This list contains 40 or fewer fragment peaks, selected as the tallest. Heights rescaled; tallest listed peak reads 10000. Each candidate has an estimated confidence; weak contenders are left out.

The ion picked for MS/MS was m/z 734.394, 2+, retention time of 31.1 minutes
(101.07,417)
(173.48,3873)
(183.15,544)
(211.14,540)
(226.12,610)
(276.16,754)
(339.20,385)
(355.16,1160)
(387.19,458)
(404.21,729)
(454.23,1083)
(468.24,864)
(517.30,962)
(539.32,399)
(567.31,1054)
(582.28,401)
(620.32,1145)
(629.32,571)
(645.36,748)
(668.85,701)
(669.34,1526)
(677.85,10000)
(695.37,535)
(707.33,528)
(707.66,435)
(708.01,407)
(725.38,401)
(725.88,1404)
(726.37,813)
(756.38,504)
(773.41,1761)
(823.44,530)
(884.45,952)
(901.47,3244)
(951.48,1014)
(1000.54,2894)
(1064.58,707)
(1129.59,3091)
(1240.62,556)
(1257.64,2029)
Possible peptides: {"LPQEVQQQLQEK": "very strong"}
Modified residues: none; Explained intensity: 85%; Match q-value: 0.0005; From protein: Fungal protein (wwm1, B6K367); Residues: 55-66; Species: Schizosaccharomyces japonicus
Marked peaks:
y2 +EK: 276.16
y3 +Q: 404.21
y4 +L: 517.30
y5 +Q: 645.36
y6 +Q: 773.41
y7 +Q: 901.47
y8 +V: 1000.54
y9 +E: 1129.59
y10 +Q: 1257.64
y10^2+: 629.32
y11^2+ +P: 677.85
b2 +LP: 211.14
b3 +Q: 339.20
b4 +E: 468.24
b5 +V: 567.31
b6 +Q: 695.37
b8 +QQ: 951.48
b9 +L: 1064.58
y3-17: 387.19
y7-17: 884.45
y10-17: 1240.62
y10-18^2+: 620.32
y11-18^2+: 668.85
y11-17^2+: 669.34
a2: 183.15
a5: 539.32
p-17^2+: 725.88
internal-PQ: 226.12
internal-PQE: 355.16
internal-PQEV: 454.23
internal-PQEVQ: 582.28
imm Q: 101.07

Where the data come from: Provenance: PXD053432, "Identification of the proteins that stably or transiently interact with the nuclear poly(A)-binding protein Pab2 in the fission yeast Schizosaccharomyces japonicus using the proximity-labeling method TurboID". The specimen is from Schizosaccharomyces japonicus. Conditions of this sample: material: vegetative cells; genotype: parental strain (untagged); treatment: no bait (parental control); extract: streptavidin enrichment of biotinylated proteins. Proteolysis: trypsin. Instrument used: Orbitrap Fusion. Fragmentation used: HCD.